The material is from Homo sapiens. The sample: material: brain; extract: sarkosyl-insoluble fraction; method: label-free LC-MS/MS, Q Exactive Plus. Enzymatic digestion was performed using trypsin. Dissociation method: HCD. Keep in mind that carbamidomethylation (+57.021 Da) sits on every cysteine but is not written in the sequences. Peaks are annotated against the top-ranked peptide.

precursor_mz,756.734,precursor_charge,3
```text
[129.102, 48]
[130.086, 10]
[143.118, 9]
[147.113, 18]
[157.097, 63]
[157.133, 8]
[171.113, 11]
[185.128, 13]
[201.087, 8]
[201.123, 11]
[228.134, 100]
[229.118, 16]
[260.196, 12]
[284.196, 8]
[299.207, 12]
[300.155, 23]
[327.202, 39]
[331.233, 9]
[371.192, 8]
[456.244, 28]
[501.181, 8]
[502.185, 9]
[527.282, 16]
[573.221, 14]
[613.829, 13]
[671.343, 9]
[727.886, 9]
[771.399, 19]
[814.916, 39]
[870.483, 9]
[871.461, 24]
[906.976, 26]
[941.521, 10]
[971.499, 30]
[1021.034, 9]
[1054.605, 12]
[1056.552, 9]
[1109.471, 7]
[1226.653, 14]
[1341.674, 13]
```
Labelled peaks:
m/z 147.113: y1+ +K
m/z 260.196: y2+ +L
m/z 331.233: y3+ +A
m/z 870.483: y7+
m/z 941.521: y8+ +A
m/z 1054.605: y9+ +L
m/z 1226.653: y11+ +GD
m/z 613.829: y11++
m/z 1341.674: y12+ +D
m/z 671.343: y12++
m/z 727.886: y13++ +L
m/z 771.399: y14++ +S
m/z 814.916: y15++ +S
m/z 871.461: y16++ +L
m/z 906.976: y17++ +A
m/z 971.499: y18++ +E
m/z 1021.034: y19++ +V
m/z 1056.552: y20++ +A
m/z 157.097: b1+ +[Carbamyl]-L
m/z 228.134: b2+ +A
m/z 327.202: b3+ +V
m/z 456.244: b4+ +E
m/z 527.282: b5+ +A
m/z 130.086: y1-NH3+
m/z 129.102: a1+
m/z 299.207: a3+
m/z 143.118: int AV-CO
m/z 157.133: int AL-CO
m/z 171.113: int AV
m/z 185.128: int AL
m/z 201.087: int EA
m/z 201.123: int LS
m/z 229.118: int VE
m/z 300.155: int AVE
m/z 371.192: int AVEA
Candidates, best first:
  [Carbamyl]-LAVEALSSLDGDLAGRYYALK: 90%
PTMs: carbamylation on the N-terminus | Molecular formula: C101H162N26O33 | Theoretical neutral mass: 2267.1798 Da | Intensity explained: 94% | Order not fixed by the main ion series: G11-D12, G15-Y18